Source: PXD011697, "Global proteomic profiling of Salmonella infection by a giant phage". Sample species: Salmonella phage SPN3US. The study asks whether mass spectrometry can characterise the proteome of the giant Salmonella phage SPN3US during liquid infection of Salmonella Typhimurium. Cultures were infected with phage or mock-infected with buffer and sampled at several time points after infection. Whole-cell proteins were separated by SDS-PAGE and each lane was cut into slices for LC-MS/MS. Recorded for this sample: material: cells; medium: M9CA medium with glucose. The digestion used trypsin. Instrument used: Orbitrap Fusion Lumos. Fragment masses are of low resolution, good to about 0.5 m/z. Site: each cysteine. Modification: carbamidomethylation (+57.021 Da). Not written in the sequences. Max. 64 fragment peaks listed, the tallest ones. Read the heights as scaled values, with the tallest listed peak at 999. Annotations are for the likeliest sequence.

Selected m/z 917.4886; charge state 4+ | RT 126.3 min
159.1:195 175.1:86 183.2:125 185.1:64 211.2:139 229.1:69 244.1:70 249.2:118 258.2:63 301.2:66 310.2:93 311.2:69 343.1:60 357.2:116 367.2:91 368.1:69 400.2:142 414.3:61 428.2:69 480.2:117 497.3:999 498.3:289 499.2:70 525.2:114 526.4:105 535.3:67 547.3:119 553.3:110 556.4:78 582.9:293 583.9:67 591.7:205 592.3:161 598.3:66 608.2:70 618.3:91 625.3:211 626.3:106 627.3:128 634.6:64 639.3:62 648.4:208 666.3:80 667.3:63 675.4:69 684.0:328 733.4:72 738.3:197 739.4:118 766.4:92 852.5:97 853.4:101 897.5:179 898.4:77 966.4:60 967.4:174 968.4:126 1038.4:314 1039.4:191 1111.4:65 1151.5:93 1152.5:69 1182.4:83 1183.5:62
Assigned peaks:
- 175.1: y1 +R
- 400.2: y4 +PGA
- 497.3: y5 +P
- 249.2: y5^2
- 625.3: y6 +Q
- 738.3: y7 +I
- 853.4: y8 +D
- 967.4: y9 +N
- 1038.4: y10 +A
- 1151.5: y11 +I
- 852.5: y16^2
- 766.4: b7
- 1111.4: b10 +MLT
- 556.4: b10^2
- 1182.4: b11 +A
- 591.7: b11^2
- 648.4: b12^2 +L
- 684.0: b13^2 +A
- 733.4: b14^2 +V
- 229.1: y2-NH3
- 480.2: y5-NH3
- 608.2: y6-NH3
- 897.5: b8 or b17^2
- 159.1: imm. W
- 498.3: y5 13C
- 626.3: y6 13C
- 739.4: y7 13C
- 968.4: y9 13C
- 1039.4: y10 13C
- 1152.5: y11 13C
- 1183.5: b11 13C
Candidate peptides:
- LGCINHAMLTALAVEQAGLPLVGWIANDIQPPGAR, probability 0.99
Modifications: only the fixed ones | Molecular formula: C163H264N46O46S2 | Precursor mass error: +2.1 ppm | Share of listed intensity explained: 63% | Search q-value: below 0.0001